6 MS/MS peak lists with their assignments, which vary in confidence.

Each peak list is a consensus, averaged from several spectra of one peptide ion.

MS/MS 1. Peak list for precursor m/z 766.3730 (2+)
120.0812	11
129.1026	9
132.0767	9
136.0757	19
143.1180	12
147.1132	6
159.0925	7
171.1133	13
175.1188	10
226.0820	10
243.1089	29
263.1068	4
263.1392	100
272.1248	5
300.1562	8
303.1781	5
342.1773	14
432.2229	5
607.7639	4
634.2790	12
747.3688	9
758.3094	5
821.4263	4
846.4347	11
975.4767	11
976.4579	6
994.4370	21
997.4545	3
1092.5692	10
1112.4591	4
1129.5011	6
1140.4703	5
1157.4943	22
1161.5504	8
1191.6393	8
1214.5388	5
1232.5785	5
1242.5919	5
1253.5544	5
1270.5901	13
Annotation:
  175.1188 y1 +R
  303.1781 y2 +Q
  432.2229 y3 +E
  634.2790 y5 +SD
  747.3688 y6 +L
  846.4347 y7 +V
  975.4767 y8 +E
  1161.5504 y9 +W
  1232.5785 y10 +A
  171.1133 b2 +VA
  300.1562 b3 +E
  143.1180 a2
  272.1248 internal AEA
  159.0925 Imm-W
Interpretation: VAEAWEVLSDEQR
Posterior probability: 99%
Taxon: Escherichia coli

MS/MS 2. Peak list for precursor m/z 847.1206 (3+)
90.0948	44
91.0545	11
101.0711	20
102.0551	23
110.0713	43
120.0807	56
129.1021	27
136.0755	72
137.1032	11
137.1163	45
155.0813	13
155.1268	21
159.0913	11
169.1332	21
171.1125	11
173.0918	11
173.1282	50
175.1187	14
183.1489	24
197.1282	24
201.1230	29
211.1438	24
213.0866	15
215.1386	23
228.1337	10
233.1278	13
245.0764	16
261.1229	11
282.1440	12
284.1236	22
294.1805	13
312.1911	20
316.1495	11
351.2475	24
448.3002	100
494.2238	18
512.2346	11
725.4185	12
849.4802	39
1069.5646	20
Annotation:
  155.1268 y1 +K[Label:13C(6)15N(2)]
  351.2475 y3 +PV
  448.3002 y4 +P
  201.1230 b2 +SL
  316.1495 b3 +D
  137.1163 y1-H2O
  173.1282 a2
  294.1805 internal PPV
  101.0711 Imm-Q
  102.0551 Imm-E
Interpretation: SLDEAQAIK[Label:13C(6)15N(2)]NTDIAEELELPPVK[Label:13C(6)15N(2)]
Posterior probability: 60%

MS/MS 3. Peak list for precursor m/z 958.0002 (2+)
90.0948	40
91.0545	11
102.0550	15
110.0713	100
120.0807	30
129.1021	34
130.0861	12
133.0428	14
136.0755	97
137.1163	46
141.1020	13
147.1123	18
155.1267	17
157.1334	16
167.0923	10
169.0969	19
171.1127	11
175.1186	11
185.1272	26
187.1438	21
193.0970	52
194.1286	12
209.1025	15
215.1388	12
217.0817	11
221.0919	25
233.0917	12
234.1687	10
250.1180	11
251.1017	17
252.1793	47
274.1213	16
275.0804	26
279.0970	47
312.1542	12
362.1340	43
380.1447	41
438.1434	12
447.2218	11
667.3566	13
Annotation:
  155.1267 y1 +K[Label:13C(6)15N(2)]
  252.1793 y2 +P
  221.0919 b2 +GY
  137.1163 y1-H2O
  234.1687 y2-H2O
  193.0970 a2
  667.3566 internal PITFHA
  102.0550 Imm-E
  110.0713 Imm-H
  120.0807 Imm-F
  136.0755 Imm-Y
Interpretation: GYEPAEK[Label:13C(6)15N(2)]DPITFHAVPK[Label:13C(6)15N(2)]
Posterior probability: 60%

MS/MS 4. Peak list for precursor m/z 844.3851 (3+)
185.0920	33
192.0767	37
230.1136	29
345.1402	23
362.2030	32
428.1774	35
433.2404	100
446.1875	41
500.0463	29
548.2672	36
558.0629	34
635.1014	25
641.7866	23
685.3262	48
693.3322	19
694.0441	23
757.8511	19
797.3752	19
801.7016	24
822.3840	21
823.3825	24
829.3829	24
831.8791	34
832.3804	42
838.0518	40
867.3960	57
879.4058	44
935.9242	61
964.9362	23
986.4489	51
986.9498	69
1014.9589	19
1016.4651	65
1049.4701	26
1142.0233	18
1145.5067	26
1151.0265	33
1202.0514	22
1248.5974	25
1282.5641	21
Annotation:
  362.2030 y4
  433.2404 y5 +A
  548.2672 y6 +D
  685.3262 y7 +H
  822.3840 y8 +H
  879.4058 y9 +G
  1016.4651 y10 +H
  1145.5067 y11 +E
  1282.5641 y12 +H
  641.7866 y12²⁺
  831.8791 y16²⁺
  867.3960 y17²⁺ +A
  935.9242 y18²⁺ +H
  986.4489 y19²⁺ +T
  1151.0265 y22²⁺ +DTL
  1142.0233 y22-H2O²⁺
  832.3804 y16²⁺ isotope
  986.9498 y19²⁺ isotope
Interpretation: [Carboxymethyl]-ATDTLTHATAHAHEHGHHDAGGTK
Posterior probability: 99%
Taxon: Escherichia coli

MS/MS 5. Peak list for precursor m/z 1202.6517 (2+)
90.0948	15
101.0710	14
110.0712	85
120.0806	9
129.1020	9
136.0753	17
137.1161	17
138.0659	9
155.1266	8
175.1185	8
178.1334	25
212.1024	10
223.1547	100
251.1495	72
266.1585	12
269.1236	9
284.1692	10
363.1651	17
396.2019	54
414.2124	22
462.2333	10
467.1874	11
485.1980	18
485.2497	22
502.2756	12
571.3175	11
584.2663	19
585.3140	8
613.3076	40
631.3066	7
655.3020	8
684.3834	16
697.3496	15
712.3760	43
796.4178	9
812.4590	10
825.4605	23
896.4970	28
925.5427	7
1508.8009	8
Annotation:
  155.1266 y1 +K[Label:13C(6)15N(2)]
  284.1692 y2 +E
  571.3175 y5 +STV
  812.4590 y8 +VAA
  925.5427 y9 +L
  1508.8009 y15
  251.1495 b2 +HI
  414.2124 b3 +Y
  485.2497 b4 +A
  613.3076 b5 +Q
  712.3760 b6 +V
  825.4605 b7 +I
  896.4970 b8 +A
  137.1161 y1-H2O
  266.1585 y2-H2O
  396.2019 b3-H2O
  223.1547 a2
  585.3140 a5
  684.3834 a6
  212.1024 internal PN
  269.1236 internal PNG
  363.1651 internal YAQ
  462.2333 internal YAQV
  485.1980 internal PNGSE
  584.2663 internal PNGSEV
  101.0710 Imm-Q
  110.0712 Imm-H
  136.0753 Imm-Y
Interpretation: HIYAQVIAPNGSEVLVAASTVEK[Label:13C(6)15N(2)]
Posterior probability: 99%
Taxon: Escherichia coli

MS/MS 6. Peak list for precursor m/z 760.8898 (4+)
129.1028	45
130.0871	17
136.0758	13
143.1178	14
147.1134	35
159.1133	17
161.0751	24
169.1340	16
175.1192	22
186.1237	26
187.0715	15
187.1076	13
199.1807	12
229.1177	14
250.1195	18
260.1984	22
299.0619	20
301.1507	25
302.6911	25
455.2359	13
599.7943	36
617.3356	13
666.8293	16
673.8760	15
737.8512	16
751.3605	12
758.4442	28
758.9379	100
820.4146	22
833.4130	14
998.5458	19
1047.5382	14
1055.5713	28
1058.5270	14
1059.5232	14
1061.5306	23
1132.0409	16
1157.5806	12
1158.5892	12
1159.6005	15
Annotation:
  147.1134 y1 +K
  455.2359 y4 +HNG
  998.5458 y9
  1055.5713 y10 +G
  666.8293 y12²⁺ +NY
  129.1028 y1-H2O
  130.0871 y1-NH3
  186.1237 y2-H2O
  301.1507 y3-NH3
  1058.5270 b10-NH3
  1061.5306 b20-H2O²⁺
  187.1076 a2
  136.0758 Imm-Y
  1059.5232 b10-NH3 isotope
Interpretation: DVTKTNTTDVATFKSVNYGPLGYIHNGK
Posterior probability: 60%

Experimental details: The sample under study is from Escherichia coli. Precursors were fragmented using HCD.